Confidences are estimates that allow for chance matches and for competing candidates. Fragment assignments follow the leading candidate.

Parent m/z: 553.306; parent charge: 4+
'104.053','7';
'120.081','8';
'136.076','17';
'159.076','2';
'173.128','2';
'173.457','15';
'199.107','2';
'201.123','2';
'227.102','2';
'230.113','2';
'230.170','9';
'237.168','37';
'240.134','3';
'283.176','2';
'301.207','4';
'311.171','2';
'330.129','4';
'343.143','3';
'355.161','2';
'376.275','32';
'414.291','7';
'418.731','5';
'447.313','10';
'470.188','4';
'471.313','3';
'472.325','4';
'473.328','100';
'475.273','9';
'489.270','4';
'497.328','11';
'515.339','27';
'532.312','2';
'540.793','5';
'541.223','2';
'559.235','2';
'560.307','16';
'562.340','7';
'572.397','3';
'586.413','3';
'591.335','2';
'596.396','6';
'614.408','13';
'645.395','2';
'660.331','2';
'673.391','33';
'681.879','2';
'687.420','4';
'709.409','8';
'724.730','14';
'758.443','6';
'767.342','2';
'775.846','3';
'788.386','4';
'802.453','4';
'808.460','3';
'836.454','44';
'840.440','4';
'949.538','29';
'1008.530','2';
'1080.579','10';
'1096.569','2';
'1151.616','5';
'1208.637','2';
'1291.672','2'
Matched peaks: 376.275 [y1], 473.328 [y2], 237.168 [y2^2+], 572.397 [y3], 687.420 [y4], 802.453 [y5], 489.270 [b2], 560.307 [b3], 673.391 [b4], 836.454 [b5], 949.538 [b6], 1080.579 [b7], 1151.616 [b8], 1208.637 [b9], 1291.672 [b10-18], 532.312 [a3], 645.395 [a4], 808.460 [a5], 159.076 [int GT], 173.128 [int TV-28], 201.123 [int TV], 230.113 [int AGT], 330.129 [int VDD], 104.053 [imm. M], 136.076 [imm. Y], 230.170 [intact tag]
Candidate: (tmt)-VC(cam)ALYIMAGTVDDVPK(tmt)
Est. probability: 0.99
Chemical formula: C93[13C]8H166N20[15N]2O28S2
Monoisotopic mass: 2209.1892 Da
Share of listed intensity explained: 64%
Cleavages seen: 13 of 15
Protein's organism: Homo sapiens
Precursor neutral mass: 2209.195 Da

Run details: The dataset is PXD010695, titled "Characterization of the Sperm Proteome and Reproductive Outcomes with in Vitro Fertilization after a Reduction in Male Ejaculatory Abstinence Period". Sample source (organism): Homo sapiens. Sample details: material: sperm from semen; clinical group: normal. Peptides were produced with trypsin as the protease. MS/MS on Orbitrap Fusion, fragmentation by HCD.